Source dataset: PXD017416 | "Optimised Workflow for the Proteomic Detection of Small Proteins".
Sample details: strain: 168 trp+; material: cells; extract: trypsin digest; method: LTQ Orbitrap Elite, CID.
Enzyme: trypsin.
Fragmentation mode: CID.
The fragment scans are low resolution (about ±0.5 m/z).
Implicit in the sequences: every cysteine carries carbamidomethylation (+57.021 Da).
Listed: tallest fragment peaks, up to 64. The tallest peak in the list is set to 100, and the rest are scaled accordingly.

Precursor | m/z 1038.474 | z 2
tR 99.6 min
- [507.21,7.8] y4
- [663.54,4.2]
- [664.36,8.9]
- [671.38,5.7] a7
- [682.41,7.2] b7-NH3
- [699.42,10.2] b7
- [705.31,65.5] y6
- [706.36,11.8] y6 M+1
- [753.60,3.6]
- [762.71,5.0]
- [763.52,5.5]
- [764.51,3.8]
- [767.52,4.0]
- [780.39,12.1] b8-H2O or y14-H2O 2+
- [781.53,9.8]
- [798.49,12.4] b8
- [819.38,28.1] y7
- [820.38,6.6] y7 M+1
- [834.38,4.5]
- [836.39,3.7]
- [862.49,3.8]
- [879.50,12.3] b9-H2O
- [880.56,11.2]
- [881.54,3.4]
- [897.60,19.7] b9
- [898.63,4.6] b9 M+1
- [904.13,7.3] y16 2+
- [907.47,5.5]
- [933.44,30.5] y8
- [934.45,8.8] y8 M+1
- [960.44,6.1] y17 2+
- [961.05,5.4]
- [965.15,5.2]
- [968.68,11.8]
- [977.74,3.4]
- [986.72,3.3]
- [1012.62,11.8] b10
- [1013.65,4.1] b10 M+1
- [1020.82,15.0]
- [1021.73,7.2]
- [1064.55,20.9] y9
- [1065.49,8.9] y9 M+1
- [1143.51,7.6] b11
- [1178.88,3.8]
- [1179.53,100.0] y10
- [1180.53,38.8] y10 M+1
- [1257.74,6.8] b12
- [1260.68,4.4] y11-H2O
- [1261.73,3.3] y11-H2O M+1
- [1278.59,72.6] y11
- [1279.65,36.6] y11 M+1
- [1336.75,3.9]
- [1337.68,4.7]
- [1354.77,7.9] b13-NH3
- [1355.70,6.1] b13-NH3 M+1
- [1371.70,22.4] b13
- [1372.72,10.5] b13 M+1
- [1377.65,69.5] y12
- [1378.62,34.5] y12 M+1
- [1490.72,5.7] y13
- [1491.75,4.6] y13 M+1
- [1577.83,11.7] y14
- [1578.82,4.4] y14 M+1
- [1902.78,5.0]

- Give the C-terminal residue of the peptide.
  Arginine (R)

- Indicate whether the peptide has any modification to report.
  No.

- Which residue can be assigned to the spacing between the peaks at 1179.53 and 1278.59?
  The step is 99.06; valine (V) has residue mass 99.07 and matches it.

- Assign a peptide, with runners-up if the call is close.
  GVLNDSIVVDMNNPTCGDR
Confidence: very high